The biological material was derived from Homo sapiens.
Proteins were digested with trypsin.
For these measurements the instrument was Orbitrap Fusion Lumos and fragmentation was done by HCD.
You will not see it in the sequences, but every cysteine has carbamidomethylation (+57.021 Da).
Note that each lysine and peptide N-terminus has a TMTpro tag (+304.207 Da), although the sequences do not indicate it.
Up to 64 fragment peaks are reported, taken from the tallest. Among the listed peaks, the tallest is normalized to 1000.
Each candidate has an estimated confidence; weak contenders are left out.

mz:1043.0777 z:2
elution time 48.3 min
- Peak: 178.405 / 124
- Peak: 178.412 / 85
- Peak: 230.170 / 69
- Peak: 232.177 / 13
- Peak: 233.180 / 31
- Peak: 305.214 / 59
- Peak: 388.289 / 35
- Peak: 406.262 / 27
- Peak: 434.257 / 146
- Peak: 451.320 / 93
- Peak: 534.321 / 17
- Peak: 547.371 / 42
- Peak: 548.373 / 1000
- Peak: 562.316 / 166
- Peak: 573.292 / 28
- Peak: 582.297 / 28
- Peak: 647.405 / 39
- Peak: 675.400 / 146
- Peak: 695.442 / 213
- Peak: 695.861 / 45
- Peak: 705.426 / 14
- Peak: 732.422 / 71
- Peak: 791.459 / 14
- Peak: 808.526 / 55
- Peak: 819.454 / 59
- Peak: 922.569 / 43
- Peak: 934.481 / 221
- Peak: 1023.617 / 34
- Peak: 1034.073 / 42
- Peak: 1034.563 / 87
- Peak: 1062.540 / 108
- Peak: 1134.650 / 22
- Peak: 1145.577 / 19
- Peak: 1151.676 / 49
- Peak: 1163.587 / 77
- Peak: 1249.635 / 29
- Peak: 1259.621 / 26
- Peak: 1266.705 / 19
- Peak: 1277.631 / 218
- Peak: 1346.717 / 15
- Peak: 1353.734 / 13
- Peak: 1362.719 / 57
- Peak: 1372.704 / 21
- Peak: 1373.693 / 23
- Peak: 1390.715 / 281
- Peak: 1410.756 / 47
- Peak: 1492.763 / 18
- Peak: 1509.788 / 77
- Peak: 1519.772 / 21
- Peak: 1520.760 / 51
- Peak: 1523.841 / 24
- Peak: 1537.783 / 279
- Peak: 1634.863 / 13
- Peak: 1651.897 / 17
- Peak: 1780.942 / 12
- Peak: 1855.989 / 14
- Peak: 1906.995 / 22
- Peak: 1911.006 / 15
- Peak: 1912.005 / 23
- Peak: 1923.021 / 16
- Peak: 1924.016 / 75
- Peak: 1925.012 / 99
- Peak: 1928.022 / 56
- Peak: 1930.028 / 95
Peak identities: 305.21: whole tag | 406.26: a1 | 434.26: b1 | 451.32: y1 | 534.32: a2 | 548.37: y2 | 562.32: b2 | 647.41: a3 | 675.40: b3 | 695.44: y3 | 732.42: b4 | 791.46: a5 | 808.53: y4 | 819.45: b5 | 922.57: y5 | 934.48: b6 | 1023.62: y6 | 1034.07: parent-H2O++ | 1034.56: parent-NH3++ | 1062.54: b7 | 1134.65: y7-NH3 | 1145.58: b8-H2O | 1151.68: y7 | 1163.59: b8 | 1249.64: a9 | 1259.62: b9-H2O | 1266.71: y8 | 1277.63: b9 | 1353.73: y9 | 1362.72: a10 | 1372.70: b10-H2O | 1373.69: b10-NH3 | 1390.72: b10 | 1410.76: y10 | 1509.79: a11 | 1519.77: b11-H2O | 1520.76: b11-NH3 | 1523.84: y11 | 1537.78: b11 | 1651.90: y12
Peptide call: EQLGSDQTNLFPK
Match confidence: almost certain
Chemical formula: C80[13C]14H151N19[15N]4O29
Precursor mass error: +0.4 ppm
Backbone bonds with an ion: 12 of 12
Protein match: Late secretory pathway protein AVL9 homolog (AVL9, Q8NBF6)
Precursor neutral mass: 2084.141 Da
Order not shown by the fragments: none